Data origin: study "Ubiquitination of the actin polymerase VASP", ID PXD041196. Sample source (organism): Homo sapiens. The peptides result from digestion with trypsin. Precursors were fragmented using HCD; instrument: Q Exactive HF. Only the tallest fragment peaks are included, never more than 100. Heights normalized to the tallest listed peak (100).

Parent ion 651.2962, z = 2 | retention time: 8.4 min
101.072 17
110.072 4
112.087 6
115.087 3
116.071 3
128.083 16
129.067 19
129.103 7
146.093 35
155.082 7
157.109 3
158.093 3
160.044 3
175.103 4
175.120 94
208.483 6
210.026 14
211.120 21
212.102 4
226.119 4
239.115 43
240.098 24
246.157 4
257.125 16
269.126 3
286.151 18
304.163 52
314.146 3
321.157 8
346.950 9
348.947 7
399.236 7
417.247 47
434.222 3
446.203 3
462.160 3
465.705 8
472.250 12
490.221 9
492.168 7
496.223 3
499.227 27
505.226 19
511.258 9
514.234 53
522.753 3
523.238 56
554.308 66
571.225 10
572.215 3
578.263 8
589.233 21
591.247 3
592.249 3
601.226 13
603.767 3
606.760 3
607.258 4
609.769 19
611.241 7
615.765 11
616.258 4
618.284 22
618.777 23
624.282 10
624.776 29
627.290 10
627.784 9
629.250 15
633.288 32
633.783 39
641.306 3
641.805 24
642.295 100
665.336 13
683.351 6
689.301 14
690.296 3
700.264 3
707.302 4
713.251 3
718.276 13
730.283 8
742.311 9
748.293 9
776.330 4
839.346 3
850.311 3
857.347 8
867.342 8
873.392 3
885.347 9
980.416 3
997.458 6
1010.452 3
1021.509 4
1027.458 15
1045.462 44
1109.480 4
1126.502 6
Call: QQPGPSEHIER and an aluminium ion in place of three protons (+23.958 Da), position not fixed by the fragments
Estimated probability: 90%
Protein: Vasodilator-stimulated phosphoprotein (VASP, P50552)
Protein's organism: Homo sapiens
Precursor neutral mass: 1300.578 Da
Fragment assignments:
- prec-H2O^2, 642.30
- y(1), 175.12
- y(4), 554.31
- y(9)^2, 523.24
- y(9)-H2O^2, 514.23
- y(2), 304.16
- y(3), 417.25
- y(9), 1045.46
- b(2)-H2O, 239.12
- b(2)-NH3, 240.10
- y(2)-H2O, 286.15
- a(1), 101.07
- b(2), 257.13
- y(9)-H2O, 1027.46
- y(5)-H2O, 689.30
- b(8), 885.35
- b(7), 748.29
- b(6)-NH3, 578.26
- b(8)-H2O, 867.34
- a(8), 857.35
- y(8)-H2O^2, 465.71
- b(7)-H2O, 730.28
- int. PG, 155.08
- int. PGPSE(+23.96), 492.17
- y(3)-H2O, 399.24
- immonium R-NH3, 112.09
- immonium H, 110.07
- int. QP, 226.12
- y(6)-H2O, 776.33
- y(5), 707.30
- y(1)-NH3, 158.09
- b(9)-H2O, 980.42
- y(7)^2, 446.20
- y(1)-H2O, 157.11
- y(7)-H2O, 873.39